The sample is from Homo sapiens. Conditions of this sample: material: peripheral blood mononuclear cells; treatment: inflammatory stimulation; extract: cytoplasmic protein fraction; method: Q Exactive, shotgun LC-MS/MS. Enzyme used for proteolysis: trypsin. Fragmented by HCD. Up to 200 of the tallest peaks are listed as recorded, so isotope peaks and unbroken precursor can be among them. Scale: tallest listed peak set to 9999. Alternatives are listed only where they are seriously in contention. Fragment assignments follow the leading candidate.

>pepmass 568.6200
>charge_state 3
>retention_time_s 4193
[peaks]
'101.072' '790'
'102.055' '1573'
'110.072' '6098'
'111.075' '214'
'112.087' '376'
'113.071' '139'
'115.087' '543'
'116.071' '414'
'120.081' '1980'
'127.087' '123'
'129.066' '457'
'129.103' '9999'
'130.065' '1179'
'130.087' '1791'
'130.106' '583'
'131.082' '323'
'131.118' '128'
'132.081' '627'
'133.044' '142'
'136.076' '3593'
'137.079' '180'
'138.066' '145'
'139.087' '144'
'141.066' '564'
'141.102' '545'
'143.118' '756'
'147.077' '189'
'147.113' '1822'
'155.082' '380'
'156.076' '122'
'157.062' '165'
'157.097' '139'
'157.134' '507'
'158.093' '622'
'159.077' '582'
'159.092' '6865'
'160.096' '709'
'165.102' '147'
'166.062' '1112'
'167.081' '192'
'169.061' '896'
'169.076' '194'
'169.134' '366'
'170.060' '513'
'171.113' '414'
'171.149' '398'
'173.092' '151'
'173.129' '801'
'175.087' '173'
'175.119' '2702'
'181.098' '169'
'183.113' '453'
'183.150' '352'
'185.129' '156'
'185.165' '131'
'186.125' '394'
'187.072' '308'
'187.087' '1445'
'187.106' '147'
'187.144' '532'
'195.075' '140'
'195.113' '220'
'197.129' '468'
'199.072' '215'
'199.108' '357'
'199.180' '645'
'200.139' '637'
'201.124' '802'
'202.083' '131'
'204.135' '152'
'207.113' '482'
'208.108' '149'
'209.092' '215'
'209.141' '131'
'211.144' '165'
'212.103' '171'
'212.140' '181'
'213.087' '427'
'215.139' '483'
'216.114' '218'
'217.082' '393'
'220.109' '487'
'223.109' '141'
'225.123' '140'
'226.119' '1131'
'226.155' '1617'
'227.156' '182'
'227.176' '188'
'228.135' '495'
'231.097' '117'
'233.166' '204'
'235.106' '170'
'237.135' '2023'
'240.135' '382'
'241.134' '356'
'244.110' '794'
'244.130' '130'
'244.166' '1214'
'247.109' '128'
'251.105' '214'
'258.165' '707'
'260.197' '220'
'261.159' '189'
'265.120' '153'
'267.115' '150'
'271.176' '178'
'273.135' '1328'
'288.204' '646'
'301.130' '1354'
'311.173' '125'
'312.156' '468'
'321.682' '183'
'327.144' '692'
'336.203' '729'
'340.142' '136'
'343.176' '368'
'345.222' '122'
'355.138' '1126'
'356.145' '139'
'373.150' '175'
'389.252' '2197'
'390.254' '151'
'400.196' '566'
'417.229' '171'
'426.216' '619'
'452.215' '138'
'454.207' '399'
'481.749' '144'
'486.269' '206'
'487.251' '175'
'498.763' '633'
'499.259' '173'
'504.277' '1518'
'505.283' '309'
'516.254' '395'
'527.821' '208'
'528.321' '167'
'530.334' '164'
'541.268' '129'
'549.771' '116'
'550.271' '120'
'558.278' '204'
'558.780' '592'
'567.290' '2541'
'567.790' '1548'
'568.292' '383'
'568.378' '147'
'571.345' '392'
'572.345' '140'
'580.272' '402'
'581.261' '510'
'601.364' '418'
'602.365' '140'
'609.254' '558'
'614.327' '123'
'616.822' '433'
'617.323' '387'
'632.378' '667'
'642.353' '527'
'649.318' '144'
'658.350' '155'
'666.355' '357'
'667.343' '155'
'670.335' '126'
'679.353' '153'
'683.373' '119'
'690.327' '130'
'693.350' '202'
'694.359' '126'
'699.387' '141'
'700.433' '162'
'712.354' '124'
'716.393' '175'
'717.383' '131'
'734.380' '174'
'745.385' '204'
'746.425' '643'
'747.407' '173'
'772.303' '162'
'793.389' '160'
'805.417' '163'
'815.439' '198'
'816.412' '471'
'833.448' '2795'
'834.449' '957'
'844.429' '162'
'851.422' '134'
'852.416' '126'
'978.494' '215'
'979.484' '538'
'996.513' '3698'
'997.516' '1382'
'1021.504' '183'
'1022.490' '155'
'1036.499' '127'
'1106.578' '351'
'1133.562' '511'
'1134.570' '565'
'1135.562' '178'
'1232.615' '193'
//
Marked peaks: 175.12 y(1) +R | 288.20 y(2) +L | 389.25 y(3) +T | 504.28 y(4) +D | 632.38 y(5) +K | 746.43 y(6) +N | 833.45 y(7) +S | 417.23 y(7) 2+ | 996.51 y(8) +Y | 498.76 y(8) 2+ | 1133.56 y(9) +H | 616.82 y(10) 2+ +V | 666.36 y(11) 2+ +V | 187.07 b(2) +EG | 373.15 b(3) +W | 158.09 y(1)-NH3 | 271.18 y(2)-NH3 | 186.13 y(3)-H2O 2+ | 486.27 y(4)-H2O | 487.25 y(4)-NH3 | 244.13 y(4)-NH3 2+ | 815.44 y(7)-H2O | 816.41 y(7)-NH3 | 978.49 y(8)-H2O | 979.48 y(8)-NH3 | 558.28 y(9)-H2O 2+ | 558.78 y(9)-NH3 2+ | 169.06 b(2)-H2O | 355.14 b(3)-H2O | 454.21 b(4)-H2O | 690.33 b(6)-H2O | 102.06 a(1) | 159.08 a(2) | 187.14 TL-CO internal | 197.13 TL-H2O internal | 199.07 DT-H2O internal | 202.08 SN internal | 209.14 VH-CO internal | 215.14 TL internal | 216.11 GW-CO internal | 217.08 DT internal | 223.11 YS-CO internal | 237.14 VH internal | 244.11 GW internal | 251.11 YS internal | 273.14 HY-CO internal | 301.13 HY internal | 336.20 VVH internal | 343.18 GWV internal | 400.20 VHY internal | 110.07 immonium H | 112.09 immonium R-NH3 | 136.08 immonium Y | 159.09 immonium W | 111.08 immonium H isotope | 137.08 immonium Y isotope | 160.10 immonium W isotope | 356.15 b(3)-H2O isotope | 390.25 y(3) isotope | 505.28 y(4) isotope | 617.32 y(10) 2+ isotope | 834.45 y(7) isotope | 997.52 y(8) isotope | 1134.57 y(9) isotope
Sequence: EGWVVHYSNKDTLR 99%
PTMs: none
Molecular formula: C76H114N22O23
Calculated monoisotopic mass: 1702.8427 Da
Error: -2.7 ppm
Cleavages seen: 12 of 13
Protein: Serine/threonine-protein kinase D2 (PRKD2, Q9BZL6)
Residues: 401-414
Precursor neutral mass: 1702.838 Da
Order not fixed by the main ion series: E1-G2